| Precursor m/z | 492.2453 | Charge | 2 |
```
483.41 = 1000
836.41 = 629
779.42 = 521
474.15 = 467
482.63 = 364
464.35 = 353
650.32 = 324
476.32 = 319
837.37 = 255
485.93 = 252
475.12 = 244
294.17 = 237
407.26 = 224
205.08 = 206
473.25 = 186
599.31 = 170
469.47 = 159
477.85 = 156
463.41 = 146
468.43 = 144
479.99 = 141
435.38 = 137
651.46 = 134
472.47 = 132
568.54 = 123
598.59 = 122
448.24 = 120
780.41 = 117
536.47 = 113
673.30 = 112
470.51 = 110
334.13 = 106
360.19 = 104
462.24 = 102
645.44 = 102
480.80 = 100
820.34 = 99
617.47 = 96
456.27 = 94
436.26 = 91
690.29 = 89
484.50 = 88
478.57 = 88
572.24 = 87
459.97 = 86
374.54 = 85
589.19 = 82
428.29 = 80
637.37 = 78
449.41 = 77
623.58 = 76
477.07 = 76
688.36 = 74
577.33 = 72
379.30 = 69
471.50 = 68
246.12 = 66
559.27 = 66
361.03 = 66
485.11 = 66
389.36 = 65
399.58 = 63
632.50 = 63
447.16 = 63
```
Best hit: FGENELFK, probability 99%
Mods: none | Formula: C46H66N10O14 | Theoretical neutral mass: 982.4760 Da | Mass error: +0.1 ppm | Cleavages seen: 6 of 7 | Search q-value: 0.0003
Assigned peaks:
p-H2O++: 483.41
y7: 836.41
y6: 779.42
y5: 650.32
y2: 294.17
y3: 407.26
b2: 205.08
y5 isotope: 651.46
b4: 448.24
y6 isotope: 780.41
b6-NH3: 673.30
b3: 334.13
b7-NH3: 820.34
b6: 690.29
b5: 577.33
b5-H2O: 559.27
y3-H2O: 389.36

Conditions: Experimental condition: run type: standard; material: synthetic tryptic peptide pool. Instrument used: Orbitrap Fusion ETD. Fragmentation used: CID. Fragment tolerance: 0.5 m/z. No biological sample was used; the peptides were synthesised.